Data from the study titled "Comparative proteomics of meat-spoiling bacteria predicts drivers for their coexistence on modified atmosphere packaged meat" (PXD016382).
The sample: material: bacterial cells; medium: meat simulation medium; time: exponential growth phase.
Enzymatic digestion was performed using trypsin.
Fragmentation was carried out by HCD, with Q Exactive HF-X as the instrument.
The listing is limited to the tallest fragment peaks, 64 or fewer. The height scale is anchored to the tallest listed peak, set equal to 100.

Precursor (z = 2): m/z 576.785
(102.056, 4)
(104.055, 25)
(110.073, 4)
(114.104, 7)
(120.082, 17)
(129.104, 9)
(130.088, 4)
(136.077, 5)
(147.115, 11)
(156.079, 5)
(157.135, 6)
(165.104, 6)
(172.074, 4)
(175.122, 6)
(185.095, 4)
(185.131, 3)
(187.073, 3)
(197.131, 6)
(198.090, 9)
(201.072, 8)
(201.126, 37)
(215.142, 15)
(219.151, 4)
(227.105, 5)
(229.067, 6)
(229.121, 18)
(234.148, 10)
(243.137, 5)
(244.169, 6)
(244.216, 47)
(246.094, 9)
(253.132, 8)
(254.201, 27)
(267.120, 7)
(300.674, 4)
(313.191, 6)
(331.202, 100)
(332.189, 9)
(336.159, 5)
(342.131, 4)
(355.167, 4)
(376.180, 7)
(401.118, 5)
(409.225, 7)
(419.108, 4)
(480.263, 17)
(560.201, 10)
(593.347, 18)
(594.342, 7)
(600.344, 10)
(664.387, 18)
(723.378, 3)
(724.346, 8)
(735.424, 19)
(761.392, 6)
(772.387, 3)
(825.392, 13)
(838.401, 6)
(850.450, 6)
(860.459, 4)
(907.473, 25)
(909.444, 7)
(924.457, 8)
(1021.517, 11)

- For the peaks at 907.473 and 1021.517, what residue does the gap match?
  The gap equals 114.044 and corresponds to asparagine (N), which has a residue mass of 114.043.

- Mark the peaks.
  104.055: immonium M
120.082: immonium F
175.122: y1+
229.067: b2-NH3+
246.094: b2+
401.118: b4-NH3+
409.225: y3+
480.263: y4+
593.347: y5+
664.387: y6+
735.424: y7+
850.450: y8+
907.473: y9+
1021.517: y10+

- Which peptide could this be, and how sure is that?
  {"MNGDAALAFSR": "near certain"}

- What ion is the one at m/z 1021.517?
  The signal at m/z 1021.517 is annotated y10+: the last 10 residues (NGDAALAFSR), charge 1+.

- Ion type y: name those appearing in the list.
  y1, y3, y4, y5, y6, y7, y8, y9 and y10.

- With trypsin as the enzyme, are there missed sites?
  Zero missed sites.

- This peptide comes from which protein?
  LCP family protein (KII88_08605, A0AB35G1X0, Leuconostoc gelidum), residues 227 to 237; the same sequence is also encoded elsewhere (other genes: 1).